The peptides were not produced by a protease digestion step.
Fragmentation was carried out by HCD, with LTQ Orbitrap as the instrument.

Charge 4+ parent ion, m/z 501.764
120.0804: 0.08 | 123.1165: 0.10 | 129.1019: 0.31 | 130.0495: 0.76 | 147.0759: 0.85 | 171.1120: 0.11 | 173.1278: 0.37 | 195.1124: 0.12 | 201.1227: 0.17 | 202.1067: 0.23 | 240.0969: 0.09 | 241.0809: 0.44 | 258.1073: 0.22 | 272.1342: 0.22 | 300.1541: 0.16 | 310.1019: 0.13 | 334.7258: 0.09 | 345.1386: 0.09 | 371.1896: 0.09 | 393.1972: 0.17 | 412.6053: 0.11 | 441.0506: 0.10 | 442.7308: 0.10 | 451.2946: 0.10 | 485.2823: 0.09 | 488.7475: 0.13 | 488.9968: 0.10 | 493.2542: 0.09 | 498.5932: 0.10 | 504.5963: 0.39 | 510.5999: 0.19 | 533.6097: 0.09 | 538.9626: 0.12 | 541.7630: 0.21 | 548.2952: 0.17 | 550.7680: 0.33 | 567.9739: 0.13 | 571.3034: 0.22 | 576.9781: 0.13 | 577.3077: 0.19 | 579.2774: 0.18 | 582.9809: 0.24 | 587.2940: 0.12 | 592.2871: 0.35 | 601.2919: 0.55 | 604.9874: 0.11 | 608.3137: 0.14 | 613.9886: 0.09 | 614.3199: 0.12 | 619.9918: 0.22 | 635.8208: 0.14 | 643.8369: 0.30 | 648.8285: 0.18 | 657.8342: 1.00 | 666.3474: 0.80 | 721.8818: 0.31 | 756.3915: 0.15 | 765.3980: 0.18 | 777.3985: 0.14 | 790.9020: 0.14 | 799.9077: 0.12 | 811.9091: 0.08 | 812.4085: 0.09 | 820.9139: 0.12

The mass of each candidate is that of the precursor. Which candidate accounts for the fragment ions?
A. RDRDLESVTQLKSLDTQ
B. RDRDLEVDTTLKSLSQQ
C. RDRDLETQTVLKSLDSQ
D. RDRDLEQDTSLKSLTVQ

B, sequence RDRDLEVDTTLKSLSQQ. Matching b and y ions: 4 for A, 13 for B, 4 for C and 4 for D.

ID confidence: confident, 99%
Annotated peaks: y1-NH3 at 130.0495; y1 at 147.0759; SL-CO internal at 173.1278; SL internal at 201.1227; y2-NH3 at 258.1073; b2 at 272.1342; y3-NH3 at 345.1386; b6^2+ at 393.1972; b7^2+ at 442.7308; b13^3+ at 510.5999; b9-H2O^2+ at 541.7630; b14^3+ at 548.2952; b9^2+ at 550.7680; b15^3+ at 577.3077; b10-H2O^2+ at 592.2871; b10^2+ at 601.2919; b16^3+ at 619.9918; b11-H2O^2+ at 648.8285; b11^2+ at 657.8342; b12^2+ at 721.8818; b13-H2O^2+ at 756.3915; b13^2+ at 765.3980